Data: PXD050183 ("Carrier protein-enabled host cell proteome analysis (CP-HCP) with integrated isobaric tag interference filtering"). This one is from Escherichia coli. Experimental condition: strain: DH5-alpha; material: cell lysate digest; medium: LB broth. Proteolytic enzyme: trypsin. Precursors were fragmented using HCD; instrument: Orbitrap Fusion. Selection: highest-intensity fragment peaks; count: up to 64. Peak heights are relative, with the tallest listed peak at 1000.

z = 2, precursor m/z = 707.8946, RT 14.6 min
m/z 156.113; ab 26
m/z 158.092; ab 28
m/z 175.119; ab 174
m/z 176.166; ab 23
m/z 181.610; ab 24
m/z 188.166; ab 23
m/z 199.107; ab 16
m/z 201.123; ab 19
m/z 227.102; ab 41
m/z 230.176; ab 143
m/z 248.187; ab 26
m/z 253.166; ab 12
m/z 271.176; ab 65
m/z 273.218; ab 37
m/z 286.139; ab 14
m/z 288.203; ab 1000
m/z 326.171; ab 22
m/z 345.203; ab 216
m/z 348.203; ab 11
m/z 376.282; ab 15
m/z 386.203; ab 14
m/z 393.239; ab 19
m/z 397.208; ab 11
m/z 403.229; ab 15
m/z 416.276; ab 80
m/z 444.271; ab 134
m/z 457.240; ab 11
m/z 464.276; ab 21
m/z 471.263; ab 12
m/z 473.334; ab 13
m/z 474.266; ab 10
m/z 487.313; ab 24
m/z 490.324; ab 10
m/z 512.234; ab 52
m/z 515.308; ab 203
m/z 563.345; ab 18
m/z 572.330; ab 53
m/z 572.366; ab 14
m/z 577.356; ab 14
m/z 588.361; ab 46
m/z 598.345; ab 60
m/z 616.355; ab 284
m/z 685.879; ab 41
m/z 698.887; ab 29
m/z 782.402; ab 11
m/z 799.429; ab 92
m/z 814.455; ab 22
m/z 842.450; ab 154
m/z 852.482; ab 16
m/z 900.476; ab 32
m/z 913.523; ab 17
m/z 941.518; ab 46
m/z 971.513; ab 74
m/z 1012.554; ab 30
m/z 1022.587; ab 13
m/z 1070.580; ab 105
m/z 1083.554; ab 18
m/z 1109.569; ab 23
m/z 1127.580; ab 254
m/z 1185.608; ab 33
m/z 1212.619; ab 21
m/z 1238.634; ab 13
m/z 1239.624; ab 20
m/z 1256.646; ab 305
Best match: [TMT6plex]-DVATPEVADIR - 0.99
Molecular formula: C58[13C]4H104N15[15N]O21; Mass error: +5.6 ppm; Matched intensity: 76%; Backbone bonds with an ion: 9 of 10; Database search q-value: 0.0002; Protein match: Proline--tRNA ligase (proS, Q8X8W2); Residues: 378-388; Taxon: Escherichia coli; Neutral mass: 1413.775 Da; Order taken from the database: P5-E6
Peak identities: 175.119 = y_1; 288.203 = y_2; 403.229 = y_3; 474.266 = y_4; 799.429 = y_7; 900.476 = y_8; 971.513 = y_9; 1070.580 = y_10; 345.203 = b_1; 444.271 = b_2; 515.308 = b_3; 616.355 = b_4; 842.450 = b_6; 941.518 = b_7; 1012.554 = b_8; 1127.580 = b_9; 158.092 = y_1-NH3; 271.176 = y_2-NH3; 386.203 = y_3-NH3; 457.240 = y_4-NH3; 782.402 = y_7-NH3; 598.345 = b_4-H2O; 1109.569 = b_9-H2O; 416.276 = a_2; 487.313 = a_3; 814.455 = a_6; 913.523 = a_7; 698.887 = parent-H2O²⁺; 199.107 = internal TP; 227.102 = internal PE; 286.139 = internal VAD; 326.171 = internal PEV; 397.208 = internal PEVA; 512.234 = internal PEVAD